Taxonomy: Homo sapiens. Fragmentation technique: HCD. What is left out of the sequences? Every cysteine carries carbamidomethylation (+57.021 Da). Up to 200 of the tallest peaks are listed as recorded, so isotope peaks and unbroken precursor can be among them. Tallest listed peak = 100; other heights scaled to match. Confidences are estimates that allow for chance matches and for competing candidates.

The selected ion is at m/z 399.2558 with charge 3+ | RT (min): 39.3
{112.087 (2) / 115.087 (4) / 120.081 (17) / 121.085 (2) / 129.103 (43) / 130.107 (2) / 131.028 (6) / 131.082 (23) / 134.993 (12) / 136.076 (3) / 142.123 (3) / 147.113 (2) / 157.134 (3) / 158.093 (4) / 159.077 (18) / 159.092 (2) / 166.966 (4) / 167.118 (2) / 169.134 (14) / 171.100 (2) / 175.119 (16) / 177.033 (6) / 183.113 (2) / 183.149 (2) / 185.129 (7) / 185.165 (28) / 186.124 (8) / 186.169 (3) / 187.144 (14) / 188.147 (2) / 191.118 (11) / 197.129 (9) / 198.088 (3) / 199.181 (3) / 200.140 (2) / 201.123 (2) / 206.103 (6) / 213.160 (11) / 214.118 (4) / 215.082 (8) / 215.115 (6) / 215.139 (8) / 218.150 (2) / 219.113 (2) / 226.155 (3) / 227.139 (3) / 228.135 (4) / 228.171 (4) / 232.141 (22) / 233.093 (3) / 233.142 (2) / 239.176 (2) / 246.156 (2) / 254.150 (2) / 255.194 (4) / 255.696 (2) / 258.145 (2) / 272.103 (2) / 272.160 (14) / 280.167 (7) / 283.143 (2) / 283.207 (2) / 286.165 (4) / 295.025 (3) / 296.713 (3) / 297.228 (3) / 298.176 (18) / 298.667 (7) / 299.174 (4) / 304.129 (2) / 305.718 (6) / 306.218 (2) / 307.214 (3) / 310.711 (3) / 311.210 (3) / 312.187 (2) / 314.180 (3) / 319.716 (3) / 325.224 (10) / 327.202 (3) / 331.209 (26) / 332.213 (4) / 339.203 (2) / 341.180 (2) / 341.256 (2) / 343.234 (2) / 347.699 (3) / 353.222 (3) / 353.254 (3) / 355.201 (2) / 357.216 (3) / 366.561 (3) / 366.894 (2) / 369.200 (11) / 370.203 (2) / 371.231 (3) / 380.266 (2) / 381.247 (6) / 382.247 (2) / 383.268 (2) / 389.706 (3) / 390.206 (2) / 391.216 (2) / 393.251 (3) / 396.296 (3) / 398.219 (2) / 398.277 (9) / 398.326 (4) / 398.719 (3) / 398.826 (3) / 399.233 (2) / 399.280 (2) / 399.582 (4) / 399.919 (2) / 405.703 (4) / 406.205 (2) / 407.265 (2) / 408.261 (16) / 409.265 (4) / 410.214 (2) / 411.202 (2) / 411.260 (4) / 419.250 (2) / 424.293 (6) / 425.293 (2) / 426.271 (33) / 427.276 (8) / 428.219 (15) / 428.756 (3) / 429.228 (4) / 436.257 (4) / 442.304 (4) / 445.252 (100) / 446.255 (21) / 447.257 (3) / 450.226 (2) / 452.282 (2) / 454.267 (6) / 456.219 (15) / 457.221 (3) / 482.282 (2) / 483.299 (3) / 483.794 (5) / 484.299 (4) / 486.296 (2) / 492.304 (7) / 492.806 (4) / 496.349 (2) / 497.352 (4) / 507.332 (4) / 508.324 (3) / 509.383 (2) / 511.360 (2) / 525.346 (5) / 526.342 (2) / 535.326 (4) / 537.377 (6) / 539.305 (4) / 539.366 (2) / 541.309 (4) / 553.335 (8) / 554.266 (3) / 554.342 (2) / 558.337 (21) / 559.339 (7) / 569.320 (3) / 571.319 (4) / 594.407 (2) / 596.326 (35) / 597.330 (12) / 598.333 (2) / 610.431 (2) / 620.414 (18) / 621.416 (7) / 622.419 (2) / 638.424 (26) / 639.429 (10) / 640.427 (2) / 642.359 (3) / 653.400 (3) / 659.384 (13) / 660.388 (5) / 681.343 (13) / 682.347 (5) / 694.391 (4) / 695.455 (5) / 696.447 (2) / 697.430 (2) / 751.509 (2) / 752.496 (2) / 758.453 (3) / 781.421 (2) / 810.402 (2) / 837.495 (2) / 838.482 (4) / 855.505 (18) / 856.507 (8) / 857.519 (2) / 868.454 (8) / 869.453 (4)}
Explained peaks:
ion	m/z
immonium R-NH3	112.087
y1-NH3	158.093
y1	175.119
a2	185.165
a2 M+1	186.169
b2	213.160
y2-NH3	215.115
y2	232.141
y2 M+1	233.142
internal-PVT-H2O	280.167
internal-PVT	298.176
b6-H2O^2+	310.711
b6-H2O^2+ M+1	311.210
y3-NH3	314.180
b6^2+	319.716
internal-VKP	325.224
internal-INV	327.202
y3	331.209
y3 M+1	332.213
b3	341.256
precursor-H2O^3+	393.251
internal-PVTI	411.260
y8-H2O^2+	419.250
internal-VKPV	424.293
internal-VKPV M+1	425.293
internal-KPVT	426.271
internal-KPVT M+1	427.276
y4	445.252
y4 M+1	446.255
y4 M+2	447.257
y9-H2O^2+	483.299
y9-NH3^2+	483.794
y9-NH3^2+ M+1	484.299
y9^2+	492.304
y9^2+ M+1	492.806
a5	509.383
b5	537.377
y5-NH3	541.309
y5	558.337
y5 M+1	559.339
a6	610.431
b6-H2O	620.414
b6-H2O M+1	621.416
b6-H2O M+2	622.419
b6	638.424
b6 M+1	639.429
b6 M+2	640.427
y6-NH3	642.359
y6	659.384
y6 M+1	660.388
b7	751.509
y7	758.453
y8-H2O	837.495
y8-NH3	838.482
y8	855.505
y8 M+1	856.507
Rank 1: LVKPVTINVGR, 0.99
Monoisotopic mass: 1194.7448 Da
Precursor mass error: +0.6 ppm
Matched intensity: 44%
Bond coverage: 9 of 10
Species: Homo sapiens